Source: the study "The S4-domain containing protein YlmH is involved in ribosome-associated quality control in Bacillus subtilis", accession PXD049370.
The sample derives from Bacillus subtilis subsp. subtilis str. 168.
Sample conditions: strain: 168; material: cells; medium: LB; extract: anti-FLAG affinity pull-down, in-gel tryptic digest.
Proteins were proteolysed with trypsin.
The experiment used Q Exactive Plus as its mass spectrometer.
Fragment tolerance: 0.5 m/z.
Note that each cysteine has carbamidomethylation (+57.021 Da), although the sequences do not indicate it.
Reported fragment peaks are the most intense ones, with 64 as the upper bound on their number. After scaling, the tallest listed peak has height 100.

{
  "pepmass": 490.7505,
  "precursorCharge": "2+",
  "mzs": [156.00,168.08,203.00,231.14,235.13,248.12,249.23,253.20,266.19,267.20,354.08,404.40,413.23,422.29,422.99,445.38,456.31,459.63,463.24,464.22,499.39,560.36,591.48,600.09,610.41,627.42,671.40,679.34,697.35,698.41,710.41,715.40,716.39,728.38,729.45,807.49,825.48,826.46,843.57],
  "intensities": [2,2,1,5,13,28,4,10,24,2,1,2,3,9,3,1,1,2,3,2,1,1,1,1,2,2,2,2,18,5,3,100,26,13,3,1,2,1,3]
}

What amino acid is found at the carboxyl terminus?
H, that is, histidine.

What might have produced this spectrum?
HKPTYTPH
Match probability: 0.99

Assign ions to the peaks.
156.00 is y1, 235.13 is y2-H2O, 248.12 is b2-H2O, 253.20 is y2, 266.19 is b2, 422.29 is y7++, 697.35 is y6-H2O, 698.41 is y6-H2O 13C, 710.41 is b6-H2O, 715.40 is y6, 716.39 is y6 13C, 728.38 is b6, 729.45 is b6 13C, 807.49 is b7-H2O, 843.57 is y7

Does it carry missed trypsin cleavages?
No missed sites.

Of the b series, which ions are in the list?
b2 and b6.

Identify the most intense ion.
m/z 715.40 represents y6, namely the last 6 residues (PTYTPH), charge 1+.